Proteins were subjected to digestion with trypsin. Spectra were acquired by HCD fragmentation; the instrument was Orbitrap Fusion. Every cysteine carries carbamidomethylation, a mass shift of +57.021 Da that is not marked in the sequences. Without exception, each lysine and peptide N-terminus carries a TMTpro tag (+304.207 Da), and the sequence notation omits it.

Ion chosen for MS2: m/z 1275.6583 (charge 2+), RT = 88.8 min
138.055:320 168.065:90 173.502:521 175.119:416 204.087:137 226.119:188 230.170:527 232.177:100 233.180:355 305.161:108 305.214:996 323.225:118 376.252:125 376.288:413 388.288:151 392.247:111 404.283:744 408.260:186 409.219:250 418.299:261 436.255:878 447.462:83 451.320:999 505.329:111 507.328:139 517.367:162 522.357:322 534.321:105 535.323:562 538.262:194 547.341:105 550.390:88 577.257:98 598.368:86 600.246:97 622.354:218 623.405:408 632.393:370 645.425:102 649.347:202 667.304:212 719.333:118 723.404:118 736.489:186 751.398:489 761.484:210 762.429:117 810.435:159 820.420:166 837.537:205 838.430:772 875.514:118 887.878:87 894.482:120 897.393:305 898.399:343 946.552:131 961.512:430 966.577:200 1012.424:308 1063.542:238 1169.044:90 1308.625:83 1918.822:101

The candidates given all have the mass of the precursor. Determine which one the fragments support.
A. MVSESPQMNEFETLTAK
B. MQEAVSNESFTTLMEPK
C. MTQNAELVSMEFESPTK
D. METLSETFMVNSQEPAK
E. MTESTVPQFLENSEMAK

A, peptide MVSESPQMNEFETLTAK. Matched b and y ions by option: 13 for A, 2 for B, 2 for C, 3 for D and 3 for E.

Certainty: 99%
Annotation: 305.21 = intact tag | 408.26 = a1 | 436.26 = b1 | 451.32 = y1 | 505.33 = y2-NH3 | 507.33 = a2 | 522.36 = y2 | 535.32 = b2 | 600.25 = internal PQMNE | 622.35 = b3 | 623.41 = y3 | 723.40 = a4 | 736.49 = y4 | 751.40 = b4 | 810.44 = a5 | 820.42 = b5-H2O | 837.54 = y5 | 838.43 = b5 | 966.58 = y6 | 1063.54 = b7 | 1308.63 = b9